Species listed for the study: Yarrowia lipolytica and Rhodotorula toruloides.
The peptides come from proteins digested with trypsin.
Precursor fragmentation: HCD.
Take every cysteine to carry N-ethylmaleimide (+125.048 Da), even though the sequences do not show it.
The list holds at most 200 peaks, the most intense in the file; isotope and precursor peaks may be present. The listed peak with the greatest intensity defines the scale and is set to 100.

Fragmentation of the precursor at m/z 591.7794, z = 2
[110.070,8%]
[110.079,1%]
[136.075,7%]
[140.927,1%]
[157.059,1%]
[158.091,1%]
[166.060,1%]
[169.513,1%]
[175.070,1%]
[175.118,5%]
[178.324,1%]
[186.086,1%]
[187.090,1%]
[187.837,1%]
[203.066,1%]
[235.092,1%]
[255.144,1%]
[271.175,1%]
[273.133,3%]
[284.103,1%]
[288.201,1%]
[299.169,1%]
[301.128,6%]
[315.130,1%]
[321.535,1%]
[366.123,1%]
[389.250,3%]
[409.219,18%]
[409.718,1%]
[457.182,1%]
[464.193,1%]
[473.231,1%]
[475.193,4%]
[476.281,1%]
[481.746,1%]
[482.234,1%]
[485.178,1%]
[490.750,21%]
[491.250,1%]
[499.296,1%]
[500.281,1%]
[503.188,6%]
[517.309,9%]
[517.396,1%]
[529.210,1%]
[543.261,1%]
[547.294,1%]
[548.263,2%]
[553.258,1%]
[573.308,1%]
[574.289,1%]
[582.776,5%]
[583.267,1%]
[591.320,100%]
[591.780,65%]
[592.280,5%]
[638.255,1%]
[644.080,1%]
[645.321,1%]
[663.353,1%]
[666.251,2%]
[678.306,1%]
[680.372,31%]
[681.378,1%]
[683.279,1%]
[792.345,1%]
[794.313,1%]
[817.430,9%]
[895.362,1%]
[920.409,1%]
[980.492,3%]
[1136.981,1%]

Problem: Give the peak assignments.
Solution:
110.070: Imm-H
136.075: Imm-Y
158.091: y1-NH3
175.070: a2
175.118: y1
203.066: b2
271.175: y2-NH3
273.133: internal YH-CO
288.201: y2
301.128: internal YH
389.250: y3
409.219: y6++
409.718: y6++ isotope
464.193: internal YHY
475.193: a4
481.746: y7-H2O++
482.234: y7-NH3++
485.178: b4-H2O
490.750: y7++
491.250: y7++ isotope
499.296: y4-H2O
500.281: y4-NH3
503.188: b4
517.309: y4
548.263: y8++
582.776: precursor-H2O++
583.267: precursor-NH3++
591.780: precursor++
592.280: precursor++ isotope
638.255: a5
666.251: b5
680.372: y5
681.378: y5 isotope
794.313: b6
817.430: y6
895.362: b7
980.492: y7

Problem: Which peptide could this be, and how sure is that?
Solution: SDYHYQTLR - 99%

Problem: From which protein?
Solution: poly(A)-specific ribonuclease (Rt10032_c07g3189, A0A511KFN5, Rhodotorula toruloides), residues 51 to 59 (shared; other genes: 1).

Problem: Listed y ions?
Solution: y1, y2, y3, y4, y5, y6, y7 and y8.

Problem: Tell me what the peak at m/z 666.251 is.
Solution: Peak m/z 666.251 -> b5: the first 5 residues (SDYHY), charge 1+.